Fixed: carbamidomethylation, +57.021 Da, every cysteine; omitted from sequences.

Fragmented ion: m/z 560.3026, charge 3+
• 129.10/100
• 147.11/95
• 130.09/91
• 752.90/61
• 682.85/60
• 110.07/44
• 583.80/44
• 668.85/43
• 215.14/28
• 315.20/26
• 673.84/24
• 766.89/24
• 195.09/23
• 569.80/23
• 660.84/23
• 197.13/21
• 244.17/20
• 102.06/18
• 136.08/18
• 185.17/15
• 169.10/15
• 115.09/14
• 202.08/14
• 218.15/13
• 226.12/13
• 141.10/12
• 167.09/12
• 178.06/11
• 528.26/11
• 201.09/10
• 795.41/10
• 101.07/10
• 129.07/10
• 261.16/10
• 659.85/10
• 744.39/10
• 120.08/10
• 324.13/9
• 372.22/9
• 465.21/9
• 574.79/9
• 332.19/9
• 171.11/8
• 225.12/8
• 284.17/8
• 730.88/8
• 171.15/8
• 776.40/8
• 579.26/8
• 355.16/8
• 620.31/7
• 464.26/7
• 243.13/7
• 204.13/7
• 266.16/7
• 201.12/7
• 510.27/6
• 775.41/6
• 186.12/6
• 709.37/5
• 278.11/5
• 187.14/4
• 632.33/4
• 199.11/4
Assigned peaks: 147.11 y1; 218.15 y2; 315.20 y3; 201.09 b2; 583.80 b10^2+; 632.33 b11^2+; 682.85 b12^2+; 766.89 b14^2+; 129.10 y1-H2O; 130.09 y1-NH3; 201.12 y2-NH3; 795.41 b7-NH3; 510.27 b9-H2O^2+; 574.79 b10-H2O^2+; 673.84 b12-H2O^2+; 102.06 a1; 355.16 PQE internal; 101.07 Imm-Q
Candidate: EAIREGRPQEPTPAK
Probability: 90%
Calculated monoisotopic mass: 1677.8798 Da
Mass error: +3.7 ppm
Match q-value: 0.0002

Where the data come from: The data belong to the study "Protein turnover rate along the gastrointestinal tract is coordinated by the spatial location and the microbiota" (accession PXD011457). Organism(s): Mus musculus. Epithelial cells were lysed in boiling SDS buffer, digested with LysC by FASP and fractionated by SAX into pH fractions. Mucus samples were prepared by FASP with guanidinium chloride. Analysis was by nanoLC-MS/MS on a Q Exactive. The sample: fraction: SAX fraction pH 11. Dissociation method: HCD.